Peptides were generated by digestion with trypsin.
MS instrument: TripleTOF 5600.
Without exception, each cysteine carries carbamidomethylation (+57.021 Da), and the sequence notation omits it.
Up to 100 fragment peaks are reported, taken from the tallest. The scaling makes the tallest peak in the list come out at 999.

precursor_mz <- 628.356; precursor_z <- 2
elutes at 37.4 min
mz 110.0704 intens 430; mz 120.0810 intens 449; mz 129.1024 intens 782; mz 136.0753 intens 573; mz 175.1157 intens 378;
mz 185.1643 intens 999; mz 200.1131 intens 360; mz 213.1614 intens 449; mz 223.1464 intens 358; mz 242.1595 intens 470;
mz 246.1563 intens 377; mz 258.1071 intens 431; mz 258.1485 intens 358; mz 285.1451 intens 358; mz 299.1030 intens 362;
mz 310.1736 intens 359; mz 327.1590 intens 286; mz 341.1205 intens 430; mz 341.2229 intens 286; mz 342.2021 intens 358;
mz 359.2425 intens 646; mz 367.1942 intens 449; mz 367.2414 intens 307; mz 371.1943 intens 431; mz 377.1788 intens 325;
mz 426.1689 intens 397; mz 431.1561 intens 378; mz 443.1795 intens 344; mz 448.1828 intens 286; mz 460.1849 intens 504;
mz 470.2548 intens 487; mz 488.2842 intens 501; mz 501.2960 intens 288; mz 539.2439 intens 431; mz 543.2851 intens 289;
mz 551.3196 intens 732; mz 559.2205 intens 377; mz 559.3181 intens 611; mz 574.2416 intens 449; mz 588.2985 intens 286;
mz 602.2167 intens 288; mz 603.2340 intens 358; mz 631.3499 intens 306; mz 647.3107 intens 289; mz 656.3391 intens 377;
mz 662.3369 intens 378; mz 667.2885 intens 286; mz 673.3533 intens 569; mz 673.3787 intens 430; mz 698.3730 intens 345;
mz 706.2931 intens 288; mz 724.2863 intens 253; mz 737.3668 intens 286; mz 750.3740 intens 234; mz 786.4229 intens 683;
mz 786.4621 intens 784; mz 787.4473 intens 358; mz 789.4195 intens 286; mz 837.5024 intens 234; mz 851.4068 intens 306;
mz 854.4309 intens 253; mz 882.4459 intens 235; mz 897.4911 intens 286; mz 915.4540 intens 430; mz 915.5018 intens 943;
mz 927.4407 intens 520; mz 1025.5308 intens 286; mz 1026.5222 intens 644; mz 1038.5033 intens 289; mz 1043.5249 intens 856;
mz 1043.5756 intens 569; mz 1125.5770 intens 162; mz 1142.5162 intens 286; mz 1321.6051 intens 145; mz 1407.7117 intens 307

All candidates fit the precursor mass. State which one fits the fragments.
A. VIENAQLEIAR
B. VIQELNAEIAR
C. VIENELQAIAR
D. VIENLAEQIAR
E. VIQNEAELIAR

Option B: VIQELNAEIAR.

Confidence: confident
Interpreted peaks:
m/z 175.12: y1
m/z 185.16: a2
m/z 213.16: b2
m/z 246.16: y2
m/z 341.22: b3
m/z 359.24: y3
m/z 371.19: int(IQE)
m/z 470.25: b4
m/z 488.28: y4
m/z 559.32: y5
m/z 656.34: y6-NH3
m/z 673.35: y6
m/z 786.46: y7
m/z 897.49: y8-H2O
m/z 915.50: y8
m/z 1025.53: y9-H2O
m/z 1026.52: y9-NH3